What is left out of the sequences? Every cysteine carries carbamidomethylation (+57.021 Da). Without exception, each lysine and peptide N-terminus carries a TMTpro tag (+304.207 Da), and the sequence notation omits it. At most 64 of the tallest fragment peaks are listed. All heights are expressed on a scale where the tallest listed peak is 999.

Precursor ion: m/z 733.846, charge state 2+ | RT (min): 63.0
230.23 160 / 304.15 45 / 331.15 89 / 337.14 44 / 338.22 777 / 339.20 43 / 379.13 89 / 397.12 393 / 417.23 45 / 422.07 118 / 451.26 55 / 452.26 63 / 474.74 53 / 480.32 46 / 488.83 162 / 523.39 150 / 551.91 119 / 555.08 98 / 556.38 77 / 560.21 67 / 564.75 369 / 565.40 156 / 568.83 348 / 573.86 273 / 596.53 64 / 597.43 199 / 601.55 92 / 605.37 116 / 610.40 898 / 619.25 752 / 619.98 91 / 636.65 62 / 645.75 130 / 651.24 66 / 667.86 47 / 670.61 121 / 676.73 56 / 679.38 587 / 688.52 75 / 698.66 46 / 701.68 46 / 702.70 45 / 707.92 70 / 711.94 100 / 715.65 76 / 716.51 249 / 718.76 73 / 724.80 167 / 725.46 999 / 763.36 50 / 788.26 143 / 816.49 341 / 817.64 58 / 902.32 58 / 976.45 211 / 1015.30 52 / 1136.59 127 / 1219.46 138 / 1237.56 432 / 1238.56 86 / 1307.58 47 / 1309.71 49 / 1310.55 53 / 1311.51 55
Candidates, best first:
1) FINHCCTPN, probability 0.99
Chemical formula: C56[13C]7H96N16[15N]2O18S2
Calculated mass: 1465.6767 Da
Matched intensity: 37%
Bonds covered: 8 of 8
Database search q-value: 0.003
Protein's organism: Homo sapiens
Observed mass: 1465.677 Da
Specificity: one end was not made by the enzyme
Labelled peaks:
* 230.23 = y2
* 331.15 = y3
* 452.26 = b1
* 488.83 = b5²⁺
* 565.40 = b2
* 568.83 = b6²⁺
* 619.25 = b7²⁺
* 651.24 = y5
* 667.86 = b8²⁺
* 679.38 = b3
* 724.80 = precursor-H2O²⁺
* 788.26 = y6
* 816.49 = b4
* 817.64 = b4 iso1
* 902.32 = y7
* 976.45 = b5
* 1015.30 = y8
* 1136.59 = b6
* 1237.56 = b7
* 1238.56 = b7 iso1

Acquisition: Taxon: Homo sapiens. Experimental condition: strain: HEK293; material: streptavidin pulldown of cell lysate; extract: biotinylated proteins (BASU proximity labelling, streptavidin enrichment); mixed conditions: ZIKV sfRNA-BoxB or control RNA motif, Zika virus or mock infection. Digest: trypsin. These are CID spectra acquired on Q Exactive HF. Fragment tolerance: 0.5 m/z.